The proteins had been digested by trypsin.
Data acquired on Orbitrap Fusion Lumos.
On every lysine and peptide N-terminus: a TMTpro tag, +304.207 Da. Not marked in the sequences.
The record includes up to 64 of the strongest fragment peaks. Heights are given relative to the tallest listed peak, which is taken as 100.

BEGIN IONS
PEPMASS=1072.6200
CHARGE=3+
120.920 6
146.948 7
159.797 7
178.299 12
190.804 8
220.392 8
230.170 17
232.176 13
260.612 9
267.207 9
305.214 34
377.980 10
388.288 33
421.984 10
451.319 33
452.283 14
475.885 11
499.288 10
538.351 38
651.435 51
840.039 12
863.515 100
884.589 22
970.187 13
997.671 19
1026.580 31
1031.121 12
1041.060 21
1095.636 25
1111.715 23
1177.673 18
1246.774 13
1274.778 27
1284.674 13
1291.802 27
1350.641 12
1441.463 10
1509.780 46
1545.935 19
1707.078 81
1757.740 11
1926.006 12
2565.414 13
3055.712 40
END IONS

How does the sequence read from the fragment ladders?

The precursor is at m/z 1072.6200, its charge is 3+, and its neutral mass is 3214.838 Da.

y fragments, read from the C-terminus, starting with one water and one proton (19.018):
y1 451.319: +432.301 = K(+304.21)
y2 538.351: +87.032 = S
y3 651.435: +113.084 = L/I
y5 863.515: +212.080 = a gap that could be D + P
y6 1026.580: +163.065 = Y
y8 1284.674: +258.094 = a mass that would fit E + E
y10 1509.780: +225.106 = a gap that could be P + Q
Between the last y ion and the whole peptide (MH+): 1706.07 = an unassigned stretch

b series, read from the N-terminus, beginning at a proton (1.007):
b1 452.283: +451.276 = F with the terminal +304.21
b2 884.589: +432.306 = K(+304.21)
b3 997.671: +113.082 = L/I
b4 1111.715: +114.044 = N
b5 1274.778: +163.063 = Y
b6 1707.078: +432.300 = K(+304.21)
b(n) 2565.414: +858.336 = an unassigned stretch
Taking water and the last b ion from MH+ leaves 632.42 = an unassigned stretch

The steps fix FKLNYK[225.106][258.094]Y[212.080]LSK, where a mass stands for residues that they leave open. L is written for L/I.

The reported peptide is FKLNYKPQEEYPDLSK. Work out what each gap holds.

PQ accounts for the 225.106 gap (calc. 225.111).
EE accounts for the 258.094 gap (calc. 258.085).
PD accounts for the 212.080 gap (calc. 212.080).
Total: 3214.838 Da calculated, 3214.838 Da from the precursor.

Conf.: 0.99
Peaks accounted for: 451.319 = y1+, 538.351 = y2+, 651.435 = y3+, 863.515 = y5+, 1026.580 = y6+, 1284.674 = y8+, 1509.780 = y10+, 452.283 = b1+, 884.589 = b2+, 997.671 = b3+, 1111.715 = b4+, 1274.778 = b5+, 1707.078 = b6+, 1031.121 = b9++, 1095.636 = b10++, 2565.414 = b13+, 1246.774 = a5+, 305.214 = tag ion